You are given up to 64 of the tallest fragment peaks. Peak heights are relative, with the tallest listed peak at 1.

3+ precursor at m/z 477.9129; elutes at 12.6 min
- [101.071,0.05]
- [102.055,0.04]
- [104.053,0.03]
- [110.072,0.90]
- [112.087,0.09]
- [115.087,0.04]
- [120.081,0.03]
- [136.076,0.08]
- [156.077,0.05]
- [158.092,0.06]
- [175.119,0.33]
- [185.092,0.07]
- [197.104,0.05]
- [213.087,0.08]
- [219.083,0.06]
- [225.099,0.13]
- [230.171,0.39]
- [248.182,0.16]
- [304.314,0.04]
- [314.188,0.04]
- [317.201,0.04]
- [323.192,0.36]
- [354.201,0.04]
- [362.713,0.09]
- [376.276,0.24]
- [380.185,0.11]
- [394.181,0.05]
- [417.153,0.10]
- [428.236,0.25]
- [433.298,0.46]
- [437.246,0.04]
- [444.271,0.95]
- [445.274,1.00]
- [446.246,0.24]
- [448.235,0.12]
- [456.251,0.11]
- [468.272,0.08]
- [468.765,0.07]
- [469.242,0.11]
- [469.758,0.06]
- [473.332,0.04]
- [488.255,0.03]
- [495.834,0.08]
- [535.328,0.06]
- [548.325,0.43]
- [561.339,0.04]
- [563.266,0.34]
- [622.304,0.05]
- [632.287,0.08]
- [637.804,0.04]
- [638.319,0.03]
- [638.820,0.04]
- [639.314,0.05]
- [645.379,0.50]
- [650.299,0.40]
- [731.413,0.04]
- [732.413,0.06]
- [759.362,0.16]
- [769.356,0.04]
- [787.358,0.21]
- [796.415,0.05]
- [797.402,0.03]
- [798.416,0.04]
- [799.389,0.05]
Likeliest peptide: [TMT6plex]-W[Dioxidation]DSHPDGK[TMT6plex]
Probability: 0.90
Calculated monoisotopic mass: 1430.7196 Da
Precursor error: -1.9 ppm
Intensity explained: 50%
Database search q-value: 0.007
Protein: Tubulin tyrosine ligase like 12 (Ttll12, D4A1Q9)
Protein positions: 633-640
Neutral mass: 1430.717 Da
Annotated peaks: y1 at 376.28 | y2 at 433.30 | y3 at 548.33 | y4 at 645.38 | y4(2+) at 323.19 | b1 at 448.24 | b2 at 563.27 | b3 at 650.30 | b4 at 787.36 | b4(2+) at 394.18 | y4-H2O(2+) at 314.19 | b3-H2O at 632.29 | a3 at 622.30 | a4 at 759.36 | int. PD-CO at 185.09 | int. SH-CO at 197.10 | int. PD at 213.09 | int. SH at 225.10 | H immonium at 110.07 | tag ion at 230.17

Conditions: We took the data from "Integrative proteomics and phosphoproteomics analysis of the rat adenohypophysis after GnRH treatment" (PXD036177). Sample: Rattus norvegicus. Sample details: material: adenohypophysis; multiplexed conditions: negative control and GnRH (gonadorelin) treated. Digestion protease: trypsin. Which instrument and fragmentation? Q Exactive HF and HCD.